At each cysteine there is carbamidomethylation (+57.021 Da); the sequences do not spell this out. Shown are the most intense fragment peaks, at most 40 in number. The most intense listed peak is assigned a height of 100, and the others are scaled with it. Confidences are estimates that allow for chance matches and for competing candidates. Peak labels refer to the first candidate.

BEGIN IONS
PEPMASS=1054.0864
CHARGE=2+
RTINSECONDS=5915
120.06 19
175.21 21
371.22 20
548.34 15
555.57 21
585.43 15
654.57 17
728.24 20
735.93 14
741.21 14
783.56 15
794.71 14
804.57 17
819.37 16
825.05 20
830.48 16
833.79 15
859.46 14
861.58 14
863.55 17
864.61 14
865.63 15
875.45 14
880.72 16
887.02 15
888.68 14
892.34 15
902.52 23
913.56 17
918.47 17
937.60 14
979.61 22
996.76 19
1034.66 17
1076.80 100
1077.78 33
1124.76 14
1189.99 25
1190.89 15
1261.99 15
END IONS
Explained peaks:
y1: 175.21
y3: 371.22
y9: 979.61
y10: 1076.80
y11: 1189.99
y15²⁺: 825.05
b9: 918.47
b8-NH3: 830.48
a8: 819.37
y10+i: 1077.78
y11+i: 1190.89
Putative IDs:
1) ANVSSLDCALPSPLVLVPVR	very likely, 90%
Formula: C93H159N25O28S; Monoisotopic mass: 2106.1507 Da; Precursor mass error: +3.6 ppm; Protein match: ALG11 mannosyltransferase N-terminal domain-containing protein (TGME49_246982, S8EV72); Precursor neutral mass: 2106.158 Da; Order not shown by the fragments: A1-S5, L6-A9, S12-V17, P18-V19

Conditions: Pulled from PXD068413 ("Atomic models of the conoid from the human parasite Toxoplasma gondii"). Biological source: Toxoplasma gondii. Proteins were cut into peptides with trypsin. MS used: Orbitrap Eclipse. Low-resolution MS/MS; allow 0.5 m/z on fragment masses.